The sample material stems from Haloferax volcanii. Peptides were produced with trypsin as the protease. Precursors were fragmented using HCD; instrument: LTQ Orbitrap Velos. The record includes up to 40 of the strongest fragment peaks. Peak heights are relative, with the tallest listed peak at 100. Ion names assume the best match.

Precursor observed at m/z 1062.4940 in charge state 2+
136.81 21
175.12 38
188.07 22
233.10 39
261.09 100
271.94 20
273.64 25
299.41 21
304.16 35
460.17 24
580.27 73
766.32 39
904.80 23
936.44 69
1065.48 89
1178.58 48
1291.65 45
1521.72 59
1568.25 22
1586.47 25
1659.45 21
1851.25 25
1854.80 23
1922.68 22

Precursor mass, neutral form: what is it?
Result 2122.973 Da; calc: (m/z − 1.00728) × 2.

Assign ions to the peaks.
y1 +R (175.12) | y2 +E (304.16) | y4 +FE (580.27) | y8 (936.44) | y9 +E (1065.48) | y10 +L (1178.58) | y11 +L (1291.65) | y13 +DD (1521.72) | b2 +ME (261.09) | a2 (233.10) | int(TQDD) (460.17)

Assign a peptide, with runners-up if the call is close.
MELTQDDLLEAVADFEER, 99%

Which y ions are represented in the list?
y1, y2, y4, y8, y9, y10, y11 and y13.

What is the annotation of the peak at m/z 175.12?
Peak m/z 175.12 -> y1: the last residue (R), charge 1+.

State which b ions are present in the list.
b2.